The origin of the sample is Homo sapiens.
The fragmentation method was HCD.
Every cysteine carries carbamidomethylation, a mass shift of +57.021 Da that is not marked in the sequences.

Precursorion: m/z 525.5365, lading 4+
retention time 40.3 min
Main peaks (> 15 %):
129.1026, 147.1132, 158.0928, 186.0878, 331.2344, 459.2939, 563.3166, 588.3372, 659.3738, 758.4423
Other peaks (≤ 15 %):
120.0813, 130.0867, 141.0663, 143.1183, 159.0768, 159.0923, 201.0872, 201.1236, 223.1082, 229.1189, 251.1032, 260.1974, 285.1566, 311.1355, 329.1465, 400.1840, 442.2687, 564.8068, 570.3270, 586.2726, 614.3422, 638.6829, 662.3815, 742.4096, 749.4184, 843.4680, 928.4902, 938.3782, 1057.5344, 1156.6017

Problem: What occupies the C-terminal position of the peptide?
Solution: Lysine, K.

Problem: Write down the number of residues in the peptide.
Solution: Number of residues: 18.

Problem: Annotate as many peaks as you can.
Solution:
y1+: 147.1132
y2+: 260.1974
y3+: 331.2344
y4+: 459.2939
y5+: 588.3372
y6+: 659.3738
y7+: 758.4423
y14++: 843.4680
y16+++: 638.6829
b2+: 186.0878
b3+: 285.1566
y1-H2O+: 129.1026
y1-NH3+: 130.0867
y4-NH3+: 442.2687
y5-H2O+: 570.3270
a2+: 158.0928
AE internal: 201.0872
VE-CO internal: 201.1236
VE internal: 229.1189
AEQ-H2O internal: 311.1355
AEQ internal: 329.1465
AEQA internal: 400.1840
immonium W: 159.0923

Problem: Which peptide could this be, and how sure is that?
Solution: NAVEWNKKEELVAEQALK
P(correct): 99%

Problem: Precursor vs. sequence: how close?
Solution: Since the calculated m/z is 525.5337, the error works out to +5.2 ppm.

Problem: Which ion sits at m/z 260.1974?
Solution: m/z 260.1974 is assigned as y2+, that is, the last 2 residues (LK), charge 1+.